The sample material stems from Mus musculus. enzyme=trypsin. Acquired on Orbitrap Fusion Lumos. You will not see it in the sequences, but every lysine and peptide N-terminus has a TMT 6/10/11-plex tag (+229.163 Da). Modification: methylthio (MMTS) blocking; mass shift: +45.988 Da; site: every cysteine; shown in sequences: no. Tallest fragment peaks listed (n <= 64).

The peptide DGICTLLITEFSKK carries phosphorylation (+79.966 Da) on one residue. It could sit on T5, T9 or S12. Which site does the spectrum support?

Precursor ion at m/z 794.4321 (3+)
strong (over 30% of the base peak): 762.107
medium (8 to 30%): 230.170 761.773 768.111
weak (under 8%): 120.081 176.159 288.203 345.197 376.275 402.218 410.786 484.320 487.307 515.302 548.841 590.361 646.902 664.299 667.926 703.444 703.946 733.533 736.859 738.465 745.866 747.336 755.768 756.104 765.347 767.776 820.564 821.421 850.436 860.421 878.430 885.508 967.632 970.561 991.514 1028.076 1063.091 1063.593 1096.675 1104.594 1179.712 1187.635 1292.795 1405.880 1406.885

The observation of y4++ at 484.320, y5++ at 548.841 and y4 at 967.632 is consistent with T9 and inconsistent with S12. Compatible with b5 at 765.347, b6 at 878.430 and b7 at 991.514: T9. Not compatible: T5. site: T9 | peptide: DGICTLLIT(ph)EFSKK.

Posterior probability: 99%
Fragment assignments:
120.081	immonium F
230.170	cleaved tag
345.197	b1
376.275	y1
402.218	b2
410.786	y3++
484.320	y4++
487.307	a3
515.302	b3
548.841	y5++
590.361	y6-H3PO4++
646.902	y7-H3PO4++
664.299	b4
703.444	y8-H3PO4++
703.946	y8-H3PO4++ 13C
733.533	y2
747.336	b5-H2O
761.773	parent-H3PO4+++
765.347	b5
820.564	y3
850.436	a6
860.421	b6-H2O
878.430	b6
967.632	y4
991.514	b7
1096.675	y5
1104.594	b8
1179.712	y6-H3PO4
1187.635	b9-H3PO4
1292.795	y7-H3PO4
1405.880	y8-H3PO4
1406.885	y8-H3PO4 13C